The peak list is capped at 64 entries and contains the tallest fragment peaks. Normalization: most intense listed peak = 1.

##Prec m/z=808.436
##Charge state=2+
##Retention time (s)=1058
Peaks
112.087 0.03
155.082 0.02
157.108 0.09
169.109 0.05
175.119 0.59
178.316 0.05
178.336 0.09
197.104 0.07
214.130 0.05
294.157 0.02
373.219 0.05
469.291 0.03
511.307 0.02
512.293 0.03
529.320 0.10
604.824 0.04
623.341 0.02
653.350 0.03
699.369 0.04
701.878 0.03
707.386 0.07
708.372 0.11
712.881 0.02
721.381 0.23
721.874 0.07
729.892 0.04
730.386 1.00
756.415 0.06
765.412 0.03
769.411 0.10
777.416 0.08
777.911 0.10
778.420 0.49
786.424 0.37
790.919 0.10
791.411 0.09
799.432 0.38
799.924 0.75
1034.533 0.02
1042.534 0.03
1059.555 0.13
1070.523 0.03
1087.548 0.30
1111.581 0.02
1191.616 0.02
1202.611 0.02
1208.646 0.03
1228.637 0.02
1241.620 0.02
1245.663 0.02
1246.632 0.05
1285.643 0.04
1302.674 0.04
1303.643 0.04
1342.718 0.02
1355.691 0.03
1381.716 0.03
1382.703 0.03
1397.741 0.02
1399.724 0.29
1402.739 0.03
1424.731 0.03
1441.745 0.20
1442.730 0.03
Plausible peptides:
1. RGPPPPPTASEPTRR (high)
PTMs: none
Monoisotopic mass: 1614.8590 Da
Bonds covered: 8 of 14
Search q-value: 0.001
Precursor neutral mass: 1614.857 Da
Fragment annotation:
immonium R-NH3 112.087
internal GP 155.082
y1-H2O+ 157.108
y1+ 175.119
b2-NH3+ 197.104
b2+ 214.130
b3-NH3+ 294.157
y4-H2O+ 511.307
y4-NH3+ 512.293
y4+ 529.320
y11++ 604.824
y12++ 653.350
y13++ 701.878
b14++ 721.381
y14-NH3++ 721.874
y14++ 730.386
prec-H2O++ 799.432
prec-NH3++ 799.924
a11+ 1059.555
b11-NH3+ 1070.523
b11+ 1087.548
y10+ 1111.581
y11-NH3+ 1191.616
y11+ 1208.646
b13+ 1285.643
y13+ 1402.739
b14-NH3+ 1424.731
b14+ 1441.745
y14-NH3+ 1442.730

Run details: Sample organism: Homo sapiens. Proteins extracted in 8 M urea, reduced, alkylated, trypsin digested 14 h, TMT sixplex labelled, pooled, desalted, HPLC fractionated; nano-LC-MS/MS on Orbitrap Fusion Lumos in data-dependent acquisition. The sample: material: cultured cells. The digest was prepared with trypsin. Measured on Orbitrap Fusion Lumos (HCD).